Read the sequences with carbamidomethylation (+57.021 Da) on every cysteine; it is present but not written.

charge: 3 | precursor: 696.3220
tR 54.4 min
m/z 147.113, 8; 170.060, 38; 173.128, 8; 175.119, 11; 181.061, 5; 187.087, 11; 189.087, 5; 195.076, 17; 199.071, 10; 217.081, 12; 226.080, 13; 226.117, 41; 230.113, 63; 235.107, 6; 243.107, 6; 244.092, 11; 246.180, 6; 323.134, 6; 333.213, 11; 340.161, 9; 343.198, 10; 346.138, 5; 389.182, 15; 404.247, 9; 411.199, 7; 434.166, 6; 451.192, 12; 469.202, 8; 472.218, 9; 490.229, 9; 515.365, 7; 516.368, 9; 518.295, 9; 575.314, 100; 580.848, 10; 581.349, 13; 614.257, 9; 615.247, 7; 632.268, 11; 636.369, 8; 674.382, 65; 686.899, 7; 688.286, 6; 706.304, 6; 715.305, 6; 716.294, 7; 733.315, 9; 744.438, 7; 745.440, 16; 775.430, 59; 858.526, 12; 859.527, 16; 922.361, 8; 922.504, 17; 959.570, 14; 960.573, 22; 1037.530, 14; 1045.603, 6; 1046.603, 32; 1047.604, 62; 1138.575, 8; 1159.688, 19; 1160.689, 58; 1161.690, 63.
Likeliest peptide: ENPQYTSETDFTVGNASVK
Certainty: very strong
Also possible: -
Mods: none; Mass error: -2.4 ppm; Intensity explained: 41%; Bond coverage: 15 of 18; From protein: Putative fibronectin, type III domain protein (PBR_0604, D8DZJ8); Species: Segatella baroniae; Order taken from the database: E1-N2, P3-Q4, S7-E8
Fragment assignments: y6 575.314; y7 674.382; y8 775.430; y9 922.504; internal PQY 389.182; y10 1037.530; b2-H2O 226.080; b4-H2O 451.192; y3 333.213; b2 244.092; b5 632.268; y5 518.295; internal PQYT 490.229; b5-H2O 614.257; b6 733.315; internal NPQ 340.161; y4 404.247; b4 469.202; y11 1138.575; y1 147.113; b5-NH3 615.247; b6-NH3 716.294; b3-H2O 323.134; b6-H2O 715.305; internal PQYTSE 706.304; y2 246.180; internal GNA 243.107

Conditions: The material is from Segatella baroniae B14. Digestion enzyme: trypsin. Mass spectrometer: Q Exactive HF. Fragmentation method: HCD.